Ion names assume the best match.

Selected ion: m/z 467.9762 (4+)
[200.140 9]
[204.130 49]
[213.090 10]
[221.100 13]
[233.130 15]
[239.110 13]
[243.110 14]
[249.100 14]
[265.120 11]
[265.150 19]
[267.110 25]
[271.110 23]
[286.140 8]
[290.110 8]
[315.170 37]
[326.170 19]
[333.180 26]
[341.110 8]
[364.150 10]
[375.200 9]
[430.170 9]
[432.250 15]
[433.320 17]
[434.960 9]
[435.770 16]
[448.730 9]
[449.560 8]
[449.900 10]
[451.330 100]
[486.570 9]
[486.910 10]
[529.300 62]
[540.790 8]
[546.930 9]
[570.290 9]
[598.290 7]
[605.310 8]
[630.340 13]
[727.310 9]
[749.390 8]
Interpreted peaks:
  333.180 y(3) +EGK
  432.250 y(4) +V
  529.300 y(5) +P
  265.150 y(5)^2
  630.340 y(6) +T
  213.090 b(2) +DP
  315.170 y(3)-H2O
  749.390 y(7)-H2O
  375.200 y(7)-H2O^2
  448.730 y(8)-H2O^2
  540.790 y(10)-H2O^2
  605.310 y(11)-H2O^2
  286.140 internal-VEG
  727.310 internal-PYEHEA
Top hit: DPYEHEALFHTPVEGK 90%
Monoisotopic mass: 1867.8741 Da
Error: +0.9 ppm
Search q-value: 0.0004
Organism: Rattus norvegicus
Neutral mass: 1867.876 Da
Specificity: one end was not made by the enzyme

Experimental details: Organism of origin: Rattus norvegicus. Digestion of the proteins employed trypsin. The spectra were recorded on Q Exactive HF-X.